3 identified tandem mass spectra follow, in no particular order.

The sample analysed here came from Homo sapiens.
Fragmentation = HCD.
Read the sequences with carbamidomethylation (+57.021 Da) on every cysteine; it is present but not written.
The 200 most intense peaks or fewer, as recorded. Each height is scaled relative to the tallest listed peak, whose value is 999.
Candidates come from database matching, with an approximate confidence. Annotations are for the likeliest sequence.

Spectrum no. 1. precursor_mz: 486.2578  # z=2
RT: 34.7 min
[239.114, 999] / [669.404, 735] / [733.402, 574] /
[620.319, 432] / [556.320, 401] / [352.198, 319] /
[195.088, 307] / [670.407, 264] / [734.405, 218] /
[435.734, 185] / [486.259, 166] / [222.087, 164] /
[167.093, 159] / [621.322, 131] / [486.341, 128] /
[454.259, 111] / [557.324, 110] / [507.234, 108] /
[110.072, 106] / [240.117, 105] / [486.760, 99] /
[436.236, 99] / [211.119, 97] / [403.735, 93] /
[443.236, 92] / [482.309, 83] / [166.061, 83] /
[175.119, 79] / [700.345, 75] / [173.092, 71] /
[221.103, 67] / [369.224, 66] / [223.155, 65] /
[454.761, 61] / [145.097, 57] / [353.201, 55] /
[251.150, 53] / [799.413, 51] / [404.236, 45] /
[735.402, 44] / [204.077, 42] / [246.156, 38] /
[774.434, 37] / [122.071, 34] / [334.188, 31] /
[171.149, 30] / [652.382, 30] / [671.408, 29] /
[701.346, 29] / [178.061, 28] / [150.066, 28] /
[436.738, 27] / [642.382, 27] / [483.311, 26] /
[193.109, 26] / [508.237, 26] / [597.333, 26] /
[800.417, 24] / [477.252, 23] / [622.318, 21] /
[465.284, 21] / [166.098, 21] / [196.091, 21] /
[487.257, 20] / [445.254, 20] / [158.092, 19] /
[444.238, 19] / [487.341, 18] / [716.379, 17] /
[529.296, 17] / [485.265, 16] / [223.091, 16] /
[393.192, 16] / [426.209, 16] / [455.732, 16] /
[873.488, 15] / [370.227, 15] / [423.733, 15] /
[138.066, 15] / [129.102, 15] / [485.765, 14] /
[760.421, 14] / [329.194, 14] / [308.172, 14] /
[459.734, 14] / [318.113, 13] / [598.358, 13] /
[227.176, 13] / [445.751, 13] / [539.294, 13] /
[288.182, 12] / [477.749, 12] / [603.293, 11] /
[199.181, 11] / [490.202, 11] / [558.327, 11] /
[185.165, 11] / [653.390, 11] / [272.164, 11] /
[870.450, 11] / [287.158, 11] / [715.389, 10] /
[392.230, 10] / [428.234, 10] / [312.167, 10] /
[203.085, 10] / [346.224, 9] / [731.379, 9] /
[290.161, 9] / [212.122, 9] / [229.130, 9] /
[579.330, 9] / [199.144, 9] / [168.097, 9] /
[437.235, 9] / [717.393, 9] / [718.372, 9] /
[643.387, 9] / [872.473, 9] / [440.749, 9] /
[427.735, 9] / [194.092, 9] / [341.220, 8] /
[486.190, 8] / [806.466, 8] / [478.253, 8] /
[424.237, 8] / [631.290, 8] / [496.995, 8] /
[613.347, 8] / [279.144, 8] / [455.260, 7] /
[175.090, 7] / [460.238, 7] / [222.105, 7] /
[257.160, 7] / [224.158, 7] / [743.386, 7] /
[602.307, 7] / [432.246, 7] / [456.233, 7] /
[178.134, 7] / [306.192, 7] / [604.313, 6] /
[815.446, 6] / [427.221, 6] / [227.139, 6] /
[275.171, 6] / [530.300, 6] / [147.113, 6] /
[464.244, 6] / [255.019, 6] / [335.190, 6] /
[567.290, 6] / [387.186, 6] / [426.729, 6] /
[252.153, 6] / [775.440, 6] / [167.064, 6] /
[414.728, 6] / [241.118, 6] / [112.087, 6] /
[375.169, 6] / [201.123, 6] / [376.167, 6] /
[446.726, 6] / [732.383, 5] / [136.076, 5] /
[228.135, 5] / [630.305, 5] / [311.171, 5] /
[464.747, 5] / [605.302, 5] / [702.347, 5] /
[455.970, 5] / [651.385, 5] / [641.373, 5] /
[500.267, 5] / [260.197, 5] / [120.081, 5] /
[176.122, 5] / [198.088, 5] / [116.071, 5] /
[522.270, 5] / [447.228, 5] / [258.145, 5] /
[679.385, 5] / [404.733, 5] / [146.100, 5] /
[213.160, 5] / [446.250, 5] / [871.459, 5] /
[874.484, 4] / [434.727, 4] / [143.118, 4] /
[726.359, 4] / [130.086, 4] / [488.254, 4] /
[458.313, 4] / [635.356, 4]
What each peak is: 110.072 H immonium; 112.087 R-NH3 immonium; 158.092 y1-NH3; 175.119 y1; 176.122 y1 13C; 199.181 internal IL-CO; 211.119 a2; 212.122 a2 13C; 221.103 b2-H2O; 222.105 b2-H2O 13C; 223.155 internal HI-CO; 224.158 internal HI-CO 13C; 227.176 internal IL; 228.135 internal LN; 229.130 y2-NH3; 239.114 b2; 240.117 b2 13C; 241.118 b2 13C2; 246.156 y2; 251.150 internal HI; 252.153 internal HI 13C; 329.194 y3-CH4SO; 334.188 b3-H2O; 335.190 b3-H2O 13C; 341.220 internal ILN; 352.198 b3; 353.201 b3 13C; 375.169 internal LNM(ox); 376.167 y3-NH3; 393.192 y3; 403.735 y7-CH4SO++; 404.236 y7-CH4SO++ 13C; 427.221 y7-NH3++; 435.734 y7++; 436.236 y7++ 13C; 436.738 y7++ 13C2; 443.236 y4-CH4SO; 444.238 y4-CH4SO 13C; 454.259 prec-CH4SO++; 454.761 prec-CH4SO++ 13C; 455.260 prec-CH4SO++ 13C2; 465.284 b4; 477.252 prec-H2O++; 477.749 prec-H2O++ 13C; 478.253 prec-H2O++ 13C2; 486.259 prec++; 486.760 prec++ 13C; 487.257 prec++ 13C2; 488.254 internal ILNM(ox); 507.234 y4; 508.237 y4 13C; 556.320 y5-CH4SO; 557.324 y5-CH4SO 13C; 558.327 y5-CH4SO 13C2; 579.330 b5; 603.293 y5-NH3; 620.319 y5; 621.322 y5 13C; 669.404 y6-CH4SO; 670.407 y6-CH4SO 13C; 671.408 y6-CH4SO 13C2; 716.379 y6-NH3; 726.359 b6; 733.402 y6; 734.405 y6 13C; 735.402 y6 13C2; 806.466 y7-CH4SO
Peptide call: THILNM(ox)AR (99%)
Modified residues: oxidation on M6
Calculated mass: 970.5018 Da
Mass error: -0.8 ppm
Cleavages seen: 7 of 7
Taxon: Homo sapiens
Measured neutral mass: 970.501 Da

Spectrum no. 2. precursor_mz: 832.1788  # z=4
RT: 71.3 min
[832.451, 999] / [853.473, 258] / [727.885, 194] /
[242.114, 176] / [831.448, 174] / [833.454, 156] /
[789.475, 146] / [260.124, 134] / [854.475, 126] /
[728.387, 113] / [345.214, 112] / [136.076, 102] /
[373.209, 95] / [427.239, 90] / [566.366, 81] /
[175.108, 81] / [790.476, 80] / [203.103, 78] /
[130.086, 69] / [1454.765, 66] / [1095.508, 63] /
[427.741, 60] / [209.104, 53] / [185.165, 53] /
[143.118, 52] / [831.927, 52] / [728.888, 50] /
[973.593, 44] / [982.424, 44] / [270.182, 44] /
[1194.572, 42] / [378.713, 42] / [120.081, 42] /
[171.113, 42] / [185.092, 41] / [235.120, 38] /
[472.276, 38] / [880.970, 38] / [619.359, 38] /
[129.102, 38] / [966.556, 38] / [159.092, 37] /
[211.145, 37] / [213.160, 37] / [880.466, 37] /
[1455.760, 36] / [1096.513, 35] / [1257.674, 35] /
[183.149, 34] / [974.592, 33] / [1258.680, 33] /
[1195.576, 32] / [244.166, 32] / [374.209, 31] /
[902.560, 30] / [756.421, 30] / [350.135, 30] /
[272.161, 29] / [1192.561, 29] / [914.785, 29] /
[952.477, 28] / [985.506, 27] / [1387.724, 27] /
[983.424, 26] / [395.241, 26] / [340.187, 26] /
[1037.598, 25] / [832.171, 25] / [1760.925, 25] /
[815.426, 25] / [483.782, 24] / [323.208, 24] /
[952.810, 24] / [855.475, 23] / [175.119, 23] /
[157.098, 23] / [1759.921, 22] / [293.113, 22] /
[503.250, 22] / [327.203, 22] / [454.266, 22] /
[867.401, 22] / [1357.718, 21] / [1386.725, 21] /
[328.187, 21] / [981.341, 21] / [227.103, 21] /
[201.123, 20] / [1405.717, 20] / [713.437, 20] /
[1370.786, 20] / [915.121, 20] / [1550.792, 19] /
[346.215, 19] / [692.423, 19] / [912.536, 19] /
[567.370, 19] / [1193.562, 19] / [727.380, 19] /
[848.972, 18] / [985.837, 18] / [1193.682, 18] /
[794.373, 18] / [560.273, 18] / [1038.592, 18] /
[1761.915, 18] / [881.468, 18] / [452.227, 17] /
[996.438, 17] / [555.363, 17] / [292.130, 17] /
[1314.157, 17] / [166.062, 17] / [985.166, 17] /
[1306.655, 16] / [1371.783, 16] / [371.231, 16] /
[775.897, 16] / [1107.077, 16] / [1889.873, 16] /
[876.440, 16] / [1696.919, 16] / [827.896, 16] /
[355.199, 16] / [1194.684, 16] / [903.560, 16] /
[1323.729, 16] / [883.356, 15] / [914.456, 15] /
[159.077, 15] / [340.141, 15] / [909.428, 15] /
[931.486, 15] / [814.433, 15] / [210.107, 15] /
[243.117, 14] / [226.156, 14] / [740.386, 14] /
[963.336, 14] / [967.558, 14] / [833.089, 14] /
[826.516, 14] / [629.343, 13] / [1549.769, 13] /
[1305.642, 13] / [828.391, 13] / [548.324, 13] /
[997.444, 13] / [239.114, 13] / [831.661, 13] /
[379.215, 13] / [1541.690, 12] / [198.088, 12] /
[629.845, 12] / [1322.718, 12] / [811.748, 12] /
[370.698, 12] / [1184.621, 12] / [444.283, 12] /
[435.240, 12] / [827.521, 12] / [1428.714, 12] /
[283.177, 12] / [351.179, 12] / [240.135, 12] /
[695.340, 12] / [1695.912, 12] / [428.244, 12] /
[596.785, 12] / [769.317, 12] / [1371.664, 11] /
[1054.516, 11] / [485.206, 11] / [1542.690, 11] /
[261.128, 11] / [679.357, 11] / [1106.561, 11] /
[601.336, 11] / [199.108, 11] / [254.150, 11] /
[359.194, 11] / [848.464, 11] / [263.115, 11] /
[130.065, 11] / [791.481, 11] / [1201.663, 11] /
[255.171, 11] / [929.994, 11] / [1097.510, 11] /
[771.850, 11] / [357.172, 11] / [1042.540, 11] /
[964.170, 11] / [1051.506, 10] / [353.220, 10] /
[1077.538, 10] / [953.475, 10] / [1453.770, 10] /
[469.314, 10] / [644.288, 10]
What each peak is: 136.076 Y immonium; 175.108 a2; 185.092 b2-H2O; 203.103 b2; 242.114 b3-H2O; 243.117 b3-H2O 13C; 254.150 internal TGI-H2O; 260.124 b3; 261.128 b3 13C; 270.182 internal GIV; 272.161 internal TGI; 292.130 internal GYA; 328.187 internal VLD; 345.214 a4; 346.215 a4 13C; 350.135 internal YEG; 351.179 internal HNV; 355.199 b4-H2O; 371.231 internal TGIV; 373.209 b4; 374.209 internal PIY; 378.713 y6++; 379.215 y6++ 13C; 395.241 y7-CH4SO++; 427.239 y7++; 427.741 y7++ 13C; 428.244 y7++ 13C2; 435.240 y3; 444.283 a5; 452.227 internal VTHN; 454.266 b5-H2O; 472.276 b5; 483.782 y8++; 503.250 internal PIYE; 548.324 y4; 555.363 y5-CH4SO; 560.273 internal PIYEG; 619.359 y5; 629.343 y11++; 629.845 y11++ 13C; 692.423 y6-CH4SO; 756.421 y6; 789.475 y7-CH4SO; 790.476 y7-CH4SO 13C; 791.481 y7-CH4SO 13C2; 848.464 y15-CH4SO++; 848.972 y15-CH4SO++ 13C; 853.473 y7; 854.475 y7 13C; 855.475 y7 13C2; 880.466 y15++; 880.970 y15++ 13C; 881.468 y15++ 13C2; 902.560 y8-CH4SO; 903.560 y8-CH4SO 13C; 914.456 y25+++; 914.785 y25+++ 13C; 915.121 y25+++ 13C2; 929.994 y16++; 966.556 y8; 967.558 y8 13C; 973.593 y9-CH4SO; 974.592 y9-CH4SO 13C; 985.166 y27+++; 985.506 y27+++ 13C; 985.837 y27+++ 13C2; 1037.598 y9; 1038.592 y9 13C; 1054.516 b21-H2O++; 1193.682 y11-CH4SO; 1194.684 y11-CH4SO 13C; 1257.674 y11; 1258.680 y11 13C; 1322.718 y12-CH4SO; 1323.729 y12-CH4SO 13C; 1386.725 y12; 1387.724 y12 13C; 1759.921 y15; 1760.925 y15 13C; 1761.915 y15 13C2
Peptide call: TTGIVLDSGDGVTHNVPIYEGYALPHAIM(ox)RL (90%)
Modified residues: oxidation on M29
Calculated mass: 3324.6813 Da
Mass error: +1.5 ppm
Cleavages seen: 16 of 30
Measured neutral mass: 3324.686 Da

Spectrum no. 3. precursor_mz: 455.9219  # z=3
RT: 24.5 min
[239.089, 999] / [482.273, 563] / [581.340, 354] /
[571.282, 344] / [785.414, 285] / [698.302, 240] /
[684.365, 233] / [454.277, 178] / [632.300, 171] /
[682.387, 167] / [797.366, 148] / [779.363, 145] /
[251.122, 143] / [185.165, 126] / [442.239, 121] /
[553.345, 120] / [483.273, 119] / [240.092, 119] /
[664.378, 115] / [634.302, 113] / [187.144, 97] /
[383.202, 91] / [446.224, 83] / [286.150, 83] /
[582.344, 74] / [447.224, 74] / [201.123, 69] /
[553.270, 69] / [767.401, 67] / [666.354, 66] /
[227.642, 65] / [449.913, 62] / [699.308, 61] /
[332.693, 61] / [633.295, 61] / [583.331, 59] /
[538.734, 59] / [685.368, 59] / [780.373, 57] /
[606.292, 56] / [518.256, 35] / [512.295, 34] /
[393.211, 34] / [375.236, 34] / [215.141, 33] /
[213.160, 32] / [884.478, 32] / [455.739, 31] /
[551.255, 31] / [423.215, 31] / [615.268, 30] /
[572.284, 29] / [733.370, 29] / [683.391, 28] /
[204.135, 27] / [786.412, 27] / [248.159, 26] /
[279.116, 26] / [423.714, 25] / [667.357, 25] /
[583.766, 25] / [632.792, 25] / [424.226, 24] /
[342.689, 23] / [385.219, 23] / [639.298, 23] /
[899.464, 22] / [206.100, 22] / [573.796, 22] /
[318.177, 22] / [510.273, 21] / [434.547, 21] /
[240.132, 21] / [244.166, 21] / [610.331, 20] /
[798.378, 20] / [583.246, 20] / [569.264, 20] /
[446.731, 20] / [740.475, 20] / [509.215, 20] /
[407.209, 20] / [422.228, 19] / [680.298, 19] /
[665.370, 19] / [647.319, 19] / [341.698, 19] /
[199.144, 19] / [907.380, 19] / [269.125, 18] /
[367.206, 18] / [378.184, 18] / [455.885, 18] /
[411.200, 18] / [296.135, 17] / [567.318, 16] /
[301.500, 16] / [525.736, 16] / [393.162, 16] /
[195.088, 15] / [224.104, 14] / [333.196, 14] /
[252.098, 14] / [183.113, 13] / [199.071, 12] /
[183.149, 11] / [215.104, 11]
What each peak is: 183.113 internal VT-H2O; 187.144 internal TL-CO; 195.088 internal GH; 199.144 internal VV; 201.123 internal VT; 215.141 internal TL; 248.159 y2; 269.125 b2-NH3; 286.150 b2; 296.135 internal GHT; 332.693 b6-H2O++; 333.196 b6-H2O++ 13C; 341.698 b6++; 342.689 y6++; 367.206 y3-H2O; 383.202 b3; 385.219 y3; 393.211 y7++; 424.226 y4-H2O; 442.239 y4; 449.913 prec-H2O+++; 454.277 a4; 482.273 b4; 483.273 b4 13C; 553.270 y5-H2O; 553.345 a5; 571.282 y5; 572.284 y5 13C; 581.340 b5; 582.344 b5 13C; 610.331 b11++; 664.378 b6-H2O; 666.354 y6-H2O; 667.357 y6-H2O 13C; 682.387 b6; 683.391 b6 13C; 684.365 y6; 685.368 y6 13C; 767.401 y7-H2O; 785.414 y7; 786.412 y7 13C; 884.478 y8
Peptide call: REPVVTLEGHTK (99%)
Modified residues: none
Calculated mass: 1364.7412 Da
Mass error: +1.9 ppm
Cleavages seen: 10 of 11
Taxon: Homo sapiens
Measured neutral mass: 1364.744 Da